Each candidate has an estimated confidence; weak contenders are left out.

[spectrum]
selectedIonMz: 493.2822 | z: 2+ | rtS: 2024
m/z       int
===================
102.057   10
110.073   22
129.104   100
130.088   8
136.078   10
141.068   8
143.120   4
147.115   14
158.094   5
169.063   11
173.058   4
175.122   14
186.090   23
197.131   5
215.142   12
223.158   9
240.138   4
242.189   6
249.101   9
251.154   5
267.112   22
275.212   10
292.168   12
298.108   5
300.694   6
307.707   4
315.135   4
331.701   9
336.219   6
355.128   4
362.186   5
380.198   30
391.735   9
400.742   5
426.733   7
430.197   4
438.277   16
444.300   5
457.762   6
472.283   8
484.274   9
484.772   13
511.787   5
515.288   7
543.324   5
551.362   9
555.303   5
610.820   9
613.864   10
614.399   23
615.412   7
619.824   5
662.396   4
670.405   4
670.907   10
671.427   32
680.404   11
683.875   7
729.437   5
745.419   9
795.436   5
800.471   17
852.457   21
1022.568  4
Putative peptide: ANEGPTLKR
Estimated confidence: 0.99
Modifications: none
Elemental formula: C41H72N14O14
Precursor mass error: +14.8 ppm
Share of listed intensity explained: 29%
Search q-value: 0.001
From protein: Large ribosomal subunit protein uL22 (rplV, A0AB35G097)
Species: Leuconostoc gelidum
Specificity: one end was not made by the enzyme
Identified fragments: 175.122 y1 | 614.399 y5 | 307.707 y5^2 | 671.427 y6 | 336.219 y6^2 | 800.471 y7 | 400.742 y7^2 | 457.762 y8^2 | 186.090 b2 | 315.135 b3 | 391.735 y7-18^2 | 169.063 b2-17 | 298.108 b3-17 | 355.128 b4-17 | 158.094 a2 | 484.274 parent-18^2 | 484.772 parent-17^2 | 102.057 E immonium

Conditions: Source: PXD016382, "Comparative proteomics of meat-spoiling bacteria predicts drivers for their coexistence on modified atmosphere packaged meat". Sample conditions: material: bacterial cells; medium: meat simulation medium; time: exponential growth phase. Cleaved with trypsin. The fragmentation method was HCD, and the measurements were made on Q Exactive HF-X.